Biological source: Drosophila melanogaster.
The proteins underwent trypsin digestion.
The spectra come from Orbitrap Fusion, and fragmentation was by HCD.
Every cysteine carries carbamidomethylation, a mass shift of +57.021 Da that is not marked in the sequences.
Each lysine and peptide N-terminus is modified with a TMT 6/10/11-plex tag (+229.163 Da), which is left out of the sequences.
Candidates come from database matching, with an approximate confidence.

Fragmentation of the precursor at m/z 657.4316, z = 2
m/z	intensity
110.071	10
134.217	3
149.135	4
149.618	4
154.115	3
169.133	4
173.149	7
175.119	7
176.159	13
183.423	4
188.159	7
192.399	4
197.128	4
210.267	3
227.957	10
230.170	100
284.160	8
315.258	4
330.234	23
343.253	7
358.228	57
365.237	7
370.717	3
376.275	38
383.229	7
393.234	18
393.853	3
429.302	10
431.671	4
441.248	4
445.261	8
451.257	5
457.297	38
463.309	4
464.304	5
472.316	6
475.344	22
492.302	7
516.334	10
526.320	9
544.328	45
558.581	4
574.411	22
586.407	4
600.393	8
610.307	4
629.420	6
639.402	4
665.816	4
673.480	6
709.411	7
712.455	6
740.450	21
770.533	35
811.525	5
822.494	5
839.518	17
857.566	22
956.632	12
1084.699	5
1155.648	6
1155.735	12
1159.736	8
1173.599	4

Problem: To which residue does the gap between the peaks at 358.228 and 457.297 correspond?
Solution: A difference of 99.069 is observed; it matches valine (V), residue mass 99.068.

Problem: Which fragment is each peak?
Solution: 376.275 (y1 +K); 475.344 (y2 +V); 574.411 (y3 +V); 673.480 (y4 +V); 770.533 (y5 +P); 857.566 (y6 +S); 956.632 (y7 +V); 358.228 (b1 +Q); 457.297 (b2 +V); 544.328 (b3 +S); 740.450 (b5 +PV); 839.518 (b6 +V); 526.320 (b3-H2O); 822.494 (b6-NH3); 330.234 (a1); 429.302 (a2); 516.334 (a3); 712.455 (a5); 811.525 (a6); 169.133 (int. PV-CO); 197.128 (int. PV); 284.160 (int. VSP); 383.229 (int. VSPV); 230.170 (whole tag)

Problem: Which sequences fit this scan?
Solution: QVSPVVVK
Match confidence: secure, 99%

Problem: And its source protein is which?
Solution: Protein MEMO1 (dMEMO, Q9VG04), residues 61 to 68.

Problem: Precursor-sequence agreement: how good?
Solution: Using the theoretical m/z of 657.4315, one obtains an error of +0.2 ppm.

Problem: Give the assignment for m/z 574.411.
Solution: m/z 574.411 is identified as y3, representing the last 3 residues (VVK), charge 1+.